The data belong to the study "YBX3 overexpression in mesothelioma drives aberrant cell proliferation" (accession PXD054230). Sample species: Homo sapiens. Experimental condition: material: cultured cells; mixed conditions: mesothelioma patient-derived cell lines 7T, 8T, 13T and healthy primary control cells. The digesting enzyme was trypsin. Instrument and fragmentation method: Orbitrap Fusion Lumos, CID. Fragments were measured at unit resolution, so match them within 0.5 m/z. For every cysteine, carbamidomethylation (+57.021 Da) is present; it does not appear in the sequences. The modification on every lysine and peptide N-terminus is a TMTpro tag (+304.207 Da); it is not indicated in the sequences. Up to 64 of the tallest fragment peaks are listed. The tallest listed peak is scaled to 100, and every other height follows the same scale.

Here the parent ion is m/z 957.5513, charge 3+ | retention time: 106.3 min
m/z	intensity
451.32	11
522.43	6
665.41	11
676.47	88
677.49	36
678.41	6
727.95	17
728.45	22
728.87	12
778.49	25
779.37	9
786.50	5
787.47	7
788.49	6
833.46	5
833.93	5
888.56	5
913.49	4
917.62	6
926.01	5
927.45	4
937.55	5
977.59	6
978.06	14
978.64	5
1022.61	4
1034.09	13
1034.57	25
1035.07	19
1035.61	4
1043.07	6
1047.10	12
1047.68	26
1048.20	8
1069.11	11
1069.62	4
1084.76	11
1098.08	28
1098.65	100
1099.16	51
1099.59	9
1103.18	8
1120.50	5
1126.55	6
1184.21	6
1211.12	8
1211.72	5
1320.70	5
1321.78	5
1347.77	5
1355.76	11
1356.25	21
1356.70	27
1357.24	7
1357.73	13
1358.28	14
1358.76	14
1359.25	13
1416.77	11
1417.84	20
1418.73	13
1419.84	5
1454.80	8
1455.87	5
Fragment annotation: 451.32: y1 | 522.43: y2 | 676.47: y4 | 917.62: y6 | 1416.77: y10 | 1047.10: y13^2+ | 665.41: b3 | 778.49: b4 | 1022.61: b6 | 1454.80: b7 | 727.95: b7^2+ | 977.59: b11^2+ | 1034.57: b12^2+ | 1098.08: b13^2+ | 786.50: y5-H2O | 787.47: y5-NH3 | 677.49: y4 isotope | 779.37: b4 isotope | 1455.87: b7 isotope
Possible sequences:
  SLCIPFKPLCELQPGAK | 0.99
Mods: only the fixed ones
Precursor error: -2.1 ppm
Intensity explained: 36%
Source protein: Bifunctional glutamate/proline--tRNA ligase (EPRS1, P07814)
Position in protein: 1478-1494
Organism: Homo sapiens